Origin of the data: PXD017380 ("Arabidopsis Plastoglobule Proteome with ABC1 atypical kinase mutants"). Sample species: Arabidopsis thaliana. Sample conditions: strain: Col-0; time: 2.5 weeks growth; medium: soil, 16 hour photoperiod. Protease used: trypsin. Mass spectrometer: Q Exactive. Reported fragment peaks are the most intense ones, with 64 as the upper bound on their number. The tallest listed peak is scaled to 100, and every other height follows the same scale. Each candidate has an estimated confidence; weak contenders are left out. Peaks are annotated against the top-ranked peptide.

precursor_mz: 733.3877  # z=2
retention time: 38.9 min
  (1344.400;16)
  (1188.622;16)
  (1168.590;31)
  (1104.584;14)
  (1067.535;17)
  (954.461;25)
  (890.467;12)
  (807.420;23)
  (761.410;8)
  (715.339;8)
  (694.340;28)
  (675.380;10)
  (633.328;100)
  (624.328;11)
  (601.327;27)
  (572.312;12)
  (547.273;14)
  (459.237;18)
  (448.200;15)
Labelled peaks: y4 at 448.200 | y5 +V at 547.273 | y6 +F at 694.340 | y7 +I at 807.420 | y8 +M[Oxidation] at 954.461 | y9 +I at 1067.535 | y10 +T at 1168.590 | y11(2+) +P at 633.328 | y8-64 at 890.467 | y11-64(2+) at 601.327 | y11-18(2+) at 624.328 | internal PTIM[Oxidation]I at 572.312
Rank 1: SIPTIM[Oxidation]IFVN[Deamidated]GEK - probable, 95%
Modified residues: oxidation on M6 and deamidation on N10
Molecular formula: C66H108N14O21S
Explained intensity: 78%
Precursor neutral mass: 1464.761 Da
Residues the ladder does not order: S1-I2, N10-K13